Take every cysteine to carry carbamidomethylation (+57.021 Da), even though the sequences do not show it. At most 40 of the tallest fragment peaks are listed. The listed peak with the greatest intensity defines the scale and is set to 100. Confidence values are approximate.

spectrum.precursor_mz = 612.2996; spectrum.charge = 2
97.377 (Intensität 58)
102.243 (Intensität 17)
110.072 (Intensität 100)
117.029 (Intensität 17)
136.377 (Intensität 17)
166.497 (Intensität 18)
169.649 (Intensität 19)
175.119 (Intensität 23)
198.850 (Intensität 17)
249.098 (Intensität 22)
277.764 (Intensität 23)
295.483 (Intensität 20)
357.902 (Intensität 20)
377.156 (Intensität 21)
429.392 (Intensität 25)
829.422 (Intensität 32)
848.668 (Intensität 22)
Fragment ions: 175.119 -> y1; 249.098 -> b2; 377.156 -> b3; 829.422 -> y8-H2O; 110.072 -> imm. H
Best match: [Gln->pyro-Glu]-QHQQQSGGSKR
Assignment confidence: 90%
Not ruled out: none in contention
Mods: cyclisation to pyroglutamate on the N-terminus | Molecular formula: C48H78N20O18 | Theoretical neutral mass: 1222.5803 Da | Explained intensity: 42% | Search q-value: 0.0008 | Measured neutral mass: 1222.585 Da

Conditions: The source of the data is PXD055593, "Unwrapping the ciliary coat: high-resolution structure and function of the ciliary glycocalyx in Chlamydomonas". Organism of origin: Chlamydomonas reinhardtii. Sample conditions: strain: M32; genotype: wild type; material: isolated cilia. Digestion: trypsin. Instrument: Q Exactive HF; fragmentation: HCD.